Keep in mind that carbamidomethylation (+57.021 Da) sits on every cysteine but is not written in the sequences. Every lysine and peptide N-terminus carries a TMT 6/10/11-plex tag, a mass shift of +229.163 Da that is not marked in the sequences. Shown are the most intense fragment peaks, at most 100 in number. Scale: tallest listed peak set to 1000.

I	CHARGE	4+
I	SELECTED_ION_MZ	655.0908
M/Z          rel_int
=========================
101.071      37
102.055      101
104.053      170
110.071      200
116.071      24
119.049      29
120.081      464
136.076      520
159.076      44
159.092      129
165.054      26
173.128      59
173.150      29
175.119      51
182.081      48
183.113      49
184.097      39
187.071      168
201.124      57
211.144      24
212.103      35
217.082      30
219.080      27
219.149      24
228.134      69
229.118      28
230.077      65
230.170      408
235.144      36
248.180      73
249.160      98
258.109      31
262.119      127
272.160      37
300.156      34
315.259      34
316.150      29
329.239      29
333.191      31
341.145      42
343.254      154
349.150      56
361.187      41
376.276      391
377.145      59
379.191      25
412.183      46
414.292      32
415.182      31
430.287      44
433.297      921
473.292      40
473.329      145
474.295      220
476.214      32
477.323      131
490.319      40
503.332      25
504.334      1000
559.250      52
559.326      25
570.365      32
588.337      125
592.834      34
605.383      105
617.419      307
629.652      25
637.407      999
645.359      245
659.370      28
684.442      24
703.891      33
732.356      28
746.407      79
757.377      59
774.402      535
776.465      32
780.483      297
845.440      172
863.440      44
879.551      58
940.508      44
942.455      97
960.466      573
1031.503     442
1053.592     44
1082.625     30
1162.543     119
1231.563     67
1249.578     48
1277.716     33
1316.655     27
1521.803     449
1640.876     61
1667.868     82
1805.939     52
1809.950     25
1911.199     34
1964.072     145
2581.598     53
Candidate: IMNGEADAMSLDGGFVYIAGK
Match confidence: confident
PTMs: only the fixed ones
Theoretical neutral mass: 2616.3333 Da
Mass error: +0.3 ppm
Taxon: Homo sapiens
Residues the ladder does not order: L11-F15
Fragment matches: 102.055 imm. E; 104.053 imm. M; 120.081 imm. F; 136.076 imm. Y; 159.076 internal GE-28; 173.128 internal SL-28; 183.113 internal SL-18; 187.071 internal GE; 201.124 internal SL; 219.080 internal MS; 229.118 internal LD; 230.077 internal DGG; 230.170 cleaved tag; 258.109 internal GEA; 262.119 internal GGF; 315.259 a1; 316.150 internal SLD; 343.254 b1; 361.187 internal GGFV; 376.276 y1; 377.145 internal DGGF; 433.297 y2; 474.295 b2; 504.334 y3; 588.337 b3; 617.419 y4; 645.359 b4; 746.407 a5; 757.377 b5-17; 774.402 b5; 780.483 y5; 845.440 b6; 879.551 y6; 942.455 b7-18; 960.466 b7; 1031.503 b8; 1162.543 b9; 1231.563 b10-18; 1249.578 b10

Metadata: Organism: Homo sapiens. The peptides result from digestion with trypsin. Mass spectrometer used: Q Exactive HF-X. Fragment peaks have been charge-reduced to 1+ wherever their charge could be determined.